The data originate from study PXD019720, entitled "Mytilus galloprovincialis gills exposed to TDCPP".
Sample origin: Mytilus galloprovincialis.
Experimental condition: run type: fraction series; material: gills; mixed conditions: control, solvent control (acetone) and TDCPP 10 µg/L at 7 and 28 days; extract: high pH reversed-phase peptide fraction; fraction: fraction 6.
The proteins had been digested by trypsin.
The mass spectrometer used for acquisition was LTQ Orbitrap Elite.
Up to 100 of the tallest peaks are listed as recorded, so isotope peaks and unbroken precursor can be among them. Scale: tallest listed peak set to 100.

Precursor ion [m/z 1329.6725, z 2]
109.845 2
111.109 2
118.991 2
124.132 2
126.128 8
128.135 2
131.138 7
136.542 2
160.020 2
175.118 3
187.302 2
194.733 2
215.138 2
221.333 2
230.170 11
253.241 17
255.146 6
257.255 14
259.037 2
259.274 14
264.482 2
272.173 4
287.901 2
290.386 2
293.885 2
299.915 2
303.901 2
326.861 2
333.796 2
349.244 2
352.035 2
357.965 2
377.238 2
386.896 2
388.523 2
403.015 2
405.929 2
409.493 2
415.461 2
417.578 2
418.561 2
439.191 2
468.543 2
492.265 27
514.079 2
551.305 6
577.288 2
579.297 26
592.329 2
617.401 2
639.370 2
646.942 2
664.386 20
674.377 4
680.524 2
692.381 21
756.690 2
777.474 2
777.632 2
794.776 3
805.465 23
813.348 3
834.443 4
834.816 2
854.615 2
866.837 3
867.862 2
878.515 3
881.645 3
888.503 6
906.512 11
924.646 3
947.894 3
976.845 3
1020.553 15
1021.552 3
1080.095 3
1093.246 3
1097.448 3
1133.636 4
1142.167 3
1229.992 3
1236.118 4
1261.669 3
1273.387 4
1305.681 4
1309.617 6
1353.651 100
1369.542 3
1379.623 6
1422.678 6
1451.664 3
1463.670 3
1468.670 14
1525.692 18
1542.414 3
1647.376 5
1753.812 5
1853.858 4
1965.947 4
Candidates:
* [TMT6plex]-FDSILTNIGN[Deamidated]GYNANSGVFTAPR [99%]
Modified residues: a TMT 6/10/11-plex tag on the N-terminus and deamidation on N10
Formula: C115[13C]4H181N30[15N]O38
Mass error: +0.6 ppm
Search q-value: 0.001
Observed mass: 2657.330 Da
Peak identities: 126.128 reporter, 128.135 reporter, 131.138 reporter, 175.118 y1, 215.138 internal-LT, 230.170 intact tag, 255.146 y2-17, 272.173 y2, 349.244 a1, 377.238 b1, 492.265 b2, 551.305 a3, 579.297 b3, 664.386 a4, 674.377 b4-18, 692.381 b4, 805.465 b5, 834.443 y8, 878.515 a6, 888.503 b6-18, 906.512 b6, 1020.553 b7, 1021.552 b7 M+1, 1133.636 b8, 1305.681 b10, 1353.651 y13, 1451.664 y14-17, 1468.670 y14, 1525.692 y15, 1853.858 y18